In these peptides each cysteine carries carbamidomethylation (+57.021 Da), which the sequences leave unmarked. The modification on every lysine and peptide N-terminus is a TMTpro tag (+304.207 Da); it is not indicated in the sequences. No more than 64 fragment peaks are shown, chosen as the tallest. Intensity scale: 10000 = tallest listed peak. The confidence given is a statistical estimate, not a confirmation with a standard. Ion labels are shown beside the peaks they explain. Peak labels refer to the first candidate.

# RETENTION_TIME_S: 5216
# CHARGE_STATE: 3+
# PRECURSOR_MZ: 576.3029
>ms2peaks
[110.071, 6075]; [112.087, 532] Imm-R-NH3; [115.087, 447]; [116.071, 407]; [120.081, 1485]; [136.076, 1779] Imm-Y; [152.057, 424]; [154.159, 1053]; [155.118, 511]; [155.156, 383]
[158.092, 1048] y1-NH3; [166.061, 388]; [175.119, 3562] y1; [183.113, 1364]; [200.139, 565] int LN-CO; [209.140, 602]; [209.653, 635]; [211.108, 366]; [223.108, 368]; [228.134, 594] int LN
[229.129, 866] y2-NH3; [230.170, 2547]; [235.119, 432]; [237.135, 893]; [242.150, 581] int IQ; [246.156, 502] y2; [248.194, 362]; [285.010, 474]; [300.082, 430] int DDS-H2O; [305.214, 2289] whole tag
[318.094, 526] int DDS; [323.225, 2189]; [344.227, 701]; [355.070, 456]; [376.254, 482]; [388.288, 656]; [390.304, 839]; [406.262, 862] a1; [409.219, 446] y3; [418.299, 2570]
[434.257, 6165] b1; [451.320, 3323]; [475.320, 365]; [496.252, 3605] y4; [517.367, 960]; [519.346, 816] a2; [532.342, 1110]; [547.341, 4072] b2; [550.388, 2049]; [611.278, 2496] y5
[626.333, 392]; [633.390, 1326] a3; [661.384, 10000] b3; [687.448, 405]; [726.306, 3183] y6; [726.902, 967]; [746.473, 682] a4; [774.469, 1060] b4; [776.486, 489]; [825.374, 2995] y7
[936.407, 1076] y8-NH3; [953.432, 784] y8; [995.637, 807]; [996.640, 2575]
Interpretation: ELNIQVDDSYAR
ID confidence: 0.99
Mods: only the fixed ones
Matched intensity: 57%
Bond coverage: 11 of 11
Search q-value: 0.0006
Precursor neutral mass: 1725.887 Da
Stretches of unproven order: none

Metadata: The sample derives from Homo sapiens. Digest: trypsin. The spectra come from Orbitrap Exploris 480, and fragmentation was by HCD.